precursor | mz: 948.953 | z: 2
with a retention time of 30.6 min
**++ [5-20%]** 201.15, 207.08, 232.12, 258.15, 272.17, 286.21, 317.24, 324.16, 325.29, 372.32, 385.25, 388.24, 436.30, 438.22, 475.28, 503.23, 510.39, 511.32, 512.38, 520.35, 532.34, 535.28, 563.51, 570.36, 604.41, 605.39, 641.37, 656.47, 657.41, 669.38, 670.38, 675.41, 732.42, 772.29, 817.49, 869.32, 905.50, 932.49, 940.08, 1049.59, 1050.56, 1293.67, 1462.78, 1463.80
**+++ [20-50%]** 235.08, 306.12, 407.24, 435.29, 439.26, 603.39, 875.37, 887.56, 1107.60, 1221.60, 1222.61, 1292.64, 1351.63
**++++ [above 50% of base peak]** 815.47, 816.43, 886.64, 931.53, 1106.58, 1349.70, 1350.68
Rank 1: YAAEIGADGYAPDAGSAAVK
Match confidence: almost certain
Mods: none | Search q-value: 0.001 | Cleavage: one end was not made by the enzyme | Order taken from the database: Y1-A2, P12-D13, A18-K20
Peaks accounted for: y(9) 815.47, y(15) 1349.70, y(15) M+1 1350.68, y(10) 886.64, y(9) M+1 816.43, y(12) 1106.58, b(4) 435.29, b(2) 235.08, y(7) 603.39, b(3) 306.12, a(4) 407.24, y(13) 1221.60, y(10) M+1 887.56, y(13) M+1 1222.61, y(12) M+1 1107.60, y(14) 1292.64, y(16) 1462.78, y(11) 1049.59, y(6) 532.34, y(16) M+1 1463.80, y(5) 475.28, a(2) 207.08, b(4) M+1 436.30, y(14) M+1 1293.67, y(4) 388.24, y(3) 317.24, y(15)++ 675.41, b(6) 605.39, parent-H2O++ 940.08, a(5) 520.35, y(7) M+1 604.41, y(11) M+1 1050.56

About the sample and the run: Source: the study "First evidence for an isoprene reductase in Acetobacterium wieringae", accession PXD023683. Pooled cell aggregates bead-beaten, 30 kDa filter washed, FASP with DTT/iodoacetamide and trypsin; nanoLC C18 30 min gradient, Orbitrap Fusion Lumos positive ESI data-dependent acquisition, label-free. The sample: organism: enrichment culture (Acetobacterium wieringae and Comamonas sp.); material: cells; medium: H2/bicarbonate minimal medium; treatment: isoprene; time: 10 days. The protein sample was treated with trypsin for digestion. Spectra were acquired by HCD fragmentation; the instrument was Orbitrap Fusion Lumos. Fragment tolerance: 0.5 m/z.